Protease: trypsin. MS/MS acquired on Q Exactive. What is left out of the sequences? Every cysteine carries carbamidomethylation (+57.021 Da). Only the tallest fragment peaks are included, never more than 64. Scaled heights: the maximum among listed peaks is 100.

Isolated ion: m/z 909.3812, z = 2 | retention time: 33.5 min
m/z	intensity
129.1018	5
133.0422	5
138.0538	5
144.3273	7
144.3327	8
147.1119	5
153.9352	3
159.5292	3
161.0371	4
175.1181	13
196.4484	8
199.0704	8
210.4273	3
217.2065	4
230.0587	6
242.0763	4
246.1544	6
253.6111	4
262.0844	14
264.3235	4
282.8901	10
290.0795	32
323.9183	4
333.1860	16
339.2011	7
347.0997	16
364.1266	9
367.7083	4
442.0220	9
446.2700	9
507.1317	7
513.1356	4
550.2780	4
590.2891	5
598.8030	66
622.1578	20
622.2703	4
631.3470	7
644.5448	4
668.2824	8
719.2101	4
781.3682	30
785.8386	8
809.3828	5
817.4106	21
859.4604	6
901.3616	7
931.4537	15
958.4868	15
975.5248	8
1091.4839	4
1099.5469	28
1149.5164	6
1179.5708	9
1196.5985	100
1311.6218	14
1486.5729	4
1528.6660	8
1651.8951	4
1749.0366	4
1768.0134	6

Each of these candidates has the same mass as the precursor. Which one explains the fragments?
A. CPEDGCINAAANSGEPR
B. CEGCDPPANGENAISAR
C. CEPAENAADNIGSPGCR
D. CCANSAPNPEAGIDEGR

Option B.

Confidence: 99%
Matched peaks: 1196.60 is y12, 598.80 is y12++, 290.08 is b2, 1099.55 is y11, 817.41 is y8, 622.16 is b5, 333.19 is y3, 347.10 is b3, 931.45 is y9, 1311.62 is y13, 262.08 is a2, 175.12 is y1, 446.27 is y4, 1179.57 is y12-NH3, 1528.67 is y15, 507.13 is b4, 631.35 is y6, 246.15 is y2, 590.29 is y12-NH3++, 133.04 is a1, 550.28 is y11++, 719.21 is b6